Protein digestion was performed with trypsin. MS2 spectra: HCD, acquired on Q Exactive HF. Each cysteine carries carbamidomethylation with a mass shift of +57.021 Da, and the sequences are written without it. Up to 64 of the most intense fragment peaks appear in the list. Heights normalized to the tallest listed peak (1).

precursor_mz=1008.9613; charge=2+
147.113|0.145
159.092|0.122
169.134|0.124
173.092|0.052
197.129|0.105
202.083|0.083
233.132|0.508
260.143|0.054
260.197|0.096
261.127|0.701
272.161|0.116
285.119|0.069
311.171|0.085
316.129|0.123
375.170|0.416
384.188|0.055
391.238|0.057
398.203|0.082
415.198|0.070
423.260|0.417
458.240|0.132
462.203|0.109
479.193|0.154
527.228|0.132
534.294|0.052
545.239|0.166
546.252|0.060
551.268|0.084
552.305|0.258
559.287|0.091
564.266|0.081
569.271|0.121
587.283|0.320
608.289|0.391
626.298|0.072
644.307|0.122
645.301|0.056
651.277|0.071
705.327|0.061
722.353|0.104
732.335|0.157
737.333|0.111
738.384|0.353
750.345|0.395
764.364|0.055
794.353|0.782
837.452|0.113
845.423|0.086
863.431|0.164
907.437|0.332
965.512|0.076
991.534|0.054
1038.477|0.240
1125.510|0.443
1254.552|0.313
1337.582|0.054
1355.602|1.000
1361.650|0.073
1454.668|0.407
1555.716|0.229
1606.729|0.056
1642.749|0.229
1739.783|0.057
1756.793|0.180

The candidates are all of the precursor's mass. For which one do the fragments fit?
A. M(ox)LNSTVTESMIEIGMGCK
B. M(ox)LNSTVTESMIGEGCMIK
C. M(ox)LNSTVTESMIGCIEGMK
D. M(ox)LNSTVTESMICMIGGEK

B, peptide M(ox)LNSTVTESMIGEGCMIK.

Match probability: 99%
What each peak is: 1355.60 is y12 | 794.35 is y7 | 261.13 is b2 | 233.13 is a2 | 1125.51 is y10 | 375.17 is b3 | 1454.67 is y13 | 608.29 is y5 | 907.44 is y8 | 1254.55 is y11 | 1038.48 is y9 | 1555.72 is y14 | 1642.75 is y15 | 1756.79 is y16 | 545.24 is b5-H2O | 147.11 is y1 | 644.31 is b6-H2O | 737.33 is y6 | 462.20 is b4 | 197.13 is b2-CH4SO | 260.20 is y2 | 311.17 is b3-CH4SO | 551.27 is y4 | 202.08 is internal NS | 398.20 is b4-CH4SO | 391.24 is y3 | 1337.58 is y12-H2O